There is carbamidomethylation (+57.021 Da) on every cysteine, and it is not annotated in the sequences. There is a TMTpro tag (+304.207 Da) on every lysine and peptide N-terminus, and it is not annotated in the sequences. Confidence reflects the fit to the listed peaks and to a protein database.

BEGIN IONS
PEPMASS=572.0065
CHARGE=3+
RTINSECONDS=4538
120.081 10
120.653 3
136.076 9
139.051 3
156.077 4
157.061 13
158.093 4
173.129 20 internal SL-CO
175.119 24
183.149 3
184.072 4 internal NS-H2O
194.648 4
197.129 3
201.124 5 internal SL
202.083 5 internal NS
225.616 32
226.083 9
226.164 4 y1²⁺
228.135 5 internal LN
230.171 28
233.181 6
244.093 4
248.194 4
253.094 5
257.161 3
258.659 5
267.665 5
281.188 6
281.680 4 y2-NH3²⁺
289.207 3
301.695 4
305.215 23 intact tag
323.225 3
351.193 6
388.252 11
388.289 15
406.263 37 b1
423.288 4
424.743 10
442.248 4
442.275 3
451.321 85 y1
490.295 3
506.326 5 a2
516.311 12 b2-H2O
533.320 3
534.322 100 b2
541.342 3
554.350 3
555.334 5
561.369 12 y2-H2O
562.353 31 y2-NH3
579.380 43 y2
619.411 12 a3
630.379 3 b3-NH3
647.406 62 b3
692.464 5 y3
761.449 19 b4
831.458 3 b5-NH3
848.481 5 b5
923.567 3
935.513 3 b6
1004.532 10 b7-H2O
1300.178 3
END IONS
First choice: TQLNSSSLQK
Confidence: high
Modifications: only the fixed ones | Elemental formula: C61[13C]14H130N16[15N]4O24 | Precursor error: +3.4 ppm | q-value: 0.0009 | From protein: Serine/threonine-protein kinase MARK2 (Mark2, O08679) | Location: 87-96 | Measured neutral mass: 1712.998 Da | Stretches of unproven order: none

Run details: The biological material was derived from Rattus norvegicus. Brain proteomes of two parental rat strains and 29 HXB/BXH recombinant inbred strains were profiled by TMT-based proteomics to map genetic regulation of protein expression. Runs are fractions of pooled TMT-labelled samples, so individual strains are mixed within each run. Experimental condition: material: whole brain. Peptides were produced with trypsin as the protease. Spectra were recorded on Orbitrap Fusion using HCD fragmentation.